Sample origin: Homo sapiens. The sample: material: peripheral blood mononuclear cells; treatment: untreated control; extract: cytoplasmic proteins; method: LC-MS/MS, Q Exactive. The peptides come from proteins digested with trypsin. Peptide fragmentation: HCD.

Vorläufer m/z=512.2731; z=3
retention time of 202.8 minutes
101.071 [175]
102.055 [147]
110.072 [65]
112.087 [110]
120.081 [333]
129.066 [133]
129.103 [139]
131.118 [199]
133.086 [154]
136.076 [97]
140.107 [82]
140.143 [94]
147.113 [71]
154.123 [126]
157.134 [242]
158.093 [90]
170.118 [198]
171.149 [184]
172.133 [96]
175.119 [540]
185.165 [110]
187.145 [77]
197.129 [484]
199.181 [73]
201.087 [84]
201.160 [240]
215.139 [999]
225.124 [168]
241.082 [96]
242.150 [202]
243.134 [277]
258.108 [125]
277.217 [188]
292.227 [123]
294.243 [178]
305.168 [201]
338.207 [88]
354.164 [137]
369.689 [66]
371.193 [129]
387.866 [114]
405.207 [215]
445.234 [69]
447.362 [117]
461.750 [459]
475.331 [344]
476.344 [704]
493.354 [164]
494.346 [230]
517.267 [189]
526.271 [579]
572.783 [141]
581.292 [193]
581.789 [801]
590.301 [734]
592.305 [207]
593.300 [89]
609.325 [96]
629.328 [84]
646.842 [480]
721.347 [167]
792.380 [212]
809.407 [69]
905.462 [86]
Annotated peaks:
175.119: y1 +R
609.325: y4 +FMR
305.168: y4^2
369.689: y5^2 +E
809.407: y6 +A
405.207: y6^2
461.750: y7^2 +L
526.271: y8^2 +E
590.301: y9^2 +Q
646.842: y10^2 +L
243.134: b2 +EL
158.093: y1-NH3
445.234: y3-NH3
592.305: y4-NH3
721.347: y5-NH3
792.380: y6-NH3
905.462: y7-NH3
517.267: y8-H2O^2
581.292: y9-H2O^2
581.789: y9-NH3^2
225.124: b2-H2O
338.207: b3-H2O
102.055: a1
215.139: a2
201.087: internal AE
242.150: internal LQ
258.108: internal QE
371.193: internal LQE
101.071: immonium Q
112.087: immonium R-NH3
120.081: immonium F
Putative peptide: ELLQELAEFMRR
Reliability: secure
PTMs: none | Calculated monoisotopic mass: 1533.7973 Da | Precursor mass error: +0.1 ppm | Protein's organism: Homo sapiens | Precursor neutral mass: 1533.797 Da